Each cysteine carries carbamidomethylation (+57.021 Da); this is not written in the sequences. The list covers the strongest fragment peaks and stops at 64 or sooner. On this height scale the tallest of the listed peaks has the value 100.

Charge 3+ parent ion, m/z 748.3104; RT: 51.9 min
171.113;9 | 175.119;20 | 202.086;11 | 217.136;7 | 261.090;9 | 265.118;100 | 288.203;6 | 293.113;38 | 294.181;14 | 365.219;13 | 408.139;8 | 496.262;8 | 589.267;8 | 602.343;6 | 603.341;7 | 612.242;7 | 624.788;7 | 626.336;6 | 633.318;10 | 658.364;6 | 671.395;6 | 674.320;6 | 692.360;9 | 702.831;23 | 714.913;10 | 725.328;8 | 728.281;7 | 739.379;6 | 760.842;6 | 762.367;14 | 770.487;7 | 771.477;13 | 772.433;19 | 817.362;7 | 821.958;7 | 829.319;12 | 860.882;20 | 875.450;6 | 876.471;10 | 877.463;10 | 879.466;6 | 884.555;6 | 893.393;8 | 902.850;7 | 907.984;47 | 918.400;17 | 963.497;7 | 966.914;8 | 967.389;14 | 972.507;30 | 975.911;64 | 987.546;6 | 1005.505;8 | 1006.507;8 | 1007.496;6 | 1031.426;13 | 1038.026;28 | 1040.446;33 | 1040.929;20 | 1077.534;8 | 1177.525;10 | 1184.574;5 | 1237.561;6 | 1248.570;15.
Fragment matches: y2 +FK 294.181 | y3 +A 365.219 | y4 +M 496.262 | y5 +H 633.318 | y6 +E 762.367 | y7 +M 893.393 | y9 +HF 1177.525 | y9++ 589.267 | y10 +A 1248.570 | y10++ 624.788 | y11++ +V 674.320 | y12++ +G 702.831 | y14++ +NN[Deamidated] 817.362 | y15++ +S 860.882 | y16++ +D 918.400 | y17++ +D 975.911 | b2 +YE 293.113 | b3 +D 408.139 | y17-H2O++ 966.914 | y17-NH3++ 967.389 | y18-H2O++ 1031.426 | a2 265.118 | int VA 171.113 | int ME 261.090
Likeliest peptide: YEDDSNN[Deamidated]GVAHFMEHMAFK
Confidence: fairly confident
Other possibilities: YEDDSN[Deamidated]NGVAHFMEHMAFK - doubtful
Positional isomers that this scan does not fully resolve.
PTMs: deamidation on N7
Elemental formula: C97H135N25O33S2
Theoretical neutral mass: 2241.9096 Da
Precursor mass error: -0.1 ppm
Taxon: Psylliodes chrysocephalus
Precursor neutral mass: 2241.909 Da
Residues the ladder does not order: Y1-E2, N6-N7, H11-F12, F18-K19

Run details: The biological material was derived from Psylliodes chrysocephalus. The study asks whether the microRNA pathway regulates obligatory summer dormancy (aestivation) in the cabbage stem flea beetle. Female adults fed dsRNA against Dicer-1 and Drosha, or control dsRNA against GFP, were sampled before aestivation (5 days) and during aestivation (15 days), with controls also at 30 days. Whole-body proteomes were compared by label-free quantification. Recorded for this sample: material: whole body, adult females (pool of 4). The peptides result from digestion with trypsin. The instrument in this experiment was Q Exactive; ions were fragmented by HCD.